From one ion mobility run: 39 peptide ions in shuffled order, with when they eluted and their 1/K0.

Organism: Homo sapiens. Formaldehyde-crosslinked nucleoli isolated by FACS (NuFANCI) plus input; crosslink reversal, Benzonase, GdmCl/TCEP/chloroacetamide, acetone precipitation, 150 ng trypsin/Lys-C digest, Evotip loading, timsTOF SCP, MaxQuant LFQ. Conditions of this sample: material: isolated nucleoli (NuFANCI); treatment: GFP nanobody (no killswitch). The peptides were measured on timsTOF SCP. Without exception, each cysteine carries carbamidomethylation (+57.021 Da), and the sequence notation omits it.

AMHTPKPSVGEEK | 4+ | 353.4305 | 13.3 min | 0.687
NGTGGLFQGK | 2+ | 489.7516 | 21.3 min | 0.812
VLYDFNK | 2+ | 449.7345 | 26.7 min | 0.774
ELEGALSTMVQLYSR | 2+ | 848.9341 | 51.1 min | 1.085
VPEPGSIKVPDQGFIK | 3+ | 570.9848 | 37.4 min | 0.882
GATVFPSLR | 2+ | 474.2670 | 34.3 min | 0.809
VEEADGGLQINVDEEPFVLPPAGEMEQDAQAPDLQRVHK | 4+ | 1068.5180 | 49.3 min | 0.969
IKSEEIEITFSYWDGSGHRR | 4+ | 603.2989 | 39.4 min | 0.853
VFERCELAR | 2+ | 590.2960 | 15.1 min | 0.926
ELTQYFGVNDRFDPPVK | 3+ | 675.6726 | 41.4 min | 0.909
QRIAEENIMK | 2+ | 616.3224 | 19.1 min | 0.923
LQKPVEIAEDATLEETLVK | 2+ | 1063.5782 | 42.2 min | 1.232
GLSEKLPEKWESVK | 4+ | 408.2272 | 28.1 min | 0.725
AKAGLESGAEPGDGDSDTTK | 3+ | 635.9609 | 13.5 min | 0.850
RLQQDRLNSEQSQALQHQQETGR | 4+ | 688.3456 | 15.9 min | 0.913
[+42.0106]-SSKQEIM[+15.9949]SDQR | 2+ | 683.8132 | 11.5 min | 0.958
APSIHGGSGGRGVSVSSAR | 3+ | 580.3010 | 14.4 min | 0.844
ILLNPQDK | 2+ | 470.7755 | 23.2 min | 0.829
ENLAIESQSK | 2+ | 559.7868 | 17.9 min | 0.878
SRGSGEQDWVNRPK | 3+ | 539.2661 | 14.3 min | 0.821
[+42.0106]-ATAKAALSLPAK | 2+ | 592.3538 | 30.5 min | 0.960
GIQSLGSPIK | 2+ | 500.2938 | 28.0 min | 0.826
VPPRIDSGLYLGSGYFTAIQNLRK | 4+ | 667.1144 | 48.9 min | 0.955
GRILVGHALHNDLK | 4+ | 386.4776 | 19.5 min | 0.739
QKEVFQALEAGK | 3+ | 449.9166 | 20.3 min | 0.757
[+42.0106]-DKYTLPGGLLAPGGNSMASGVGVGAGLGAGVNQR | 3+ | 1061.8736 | 56.6 min | 1.055
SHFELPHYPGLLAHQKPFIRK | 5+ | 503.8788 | 35.4 min | 0.851
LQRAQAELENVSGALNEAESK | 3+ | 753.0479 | 34.7 min | 0.913
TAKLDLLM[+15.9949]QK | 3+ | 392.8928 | 26.5 min | 0.716
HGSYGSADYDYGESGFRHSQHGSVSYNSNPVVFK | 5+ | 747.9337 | 29.1 min | 0.958
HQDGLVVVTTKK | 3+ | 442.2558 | 17.0 min | 0.761
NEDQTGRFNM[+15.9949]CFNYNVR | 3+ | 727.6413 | 28.7 min | 0.880
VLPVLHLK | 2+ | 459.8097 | 33.9 min | 0.836
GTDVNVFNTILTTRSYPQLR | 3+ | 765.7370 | 49.4 min | 0.956
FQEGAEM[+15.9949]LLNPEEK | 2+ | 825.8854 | 32.9 min | 1.053
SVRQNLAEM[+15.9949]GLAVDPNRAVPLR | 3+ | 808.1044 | 34.4 min | 1.046
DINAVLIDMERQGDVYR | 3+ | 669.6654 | 48.1 min | 0.919
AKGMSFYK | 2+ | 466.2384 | 18.7 min | 0.803
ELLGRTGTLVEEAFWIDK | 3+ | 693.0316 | 52.3 min | 0.878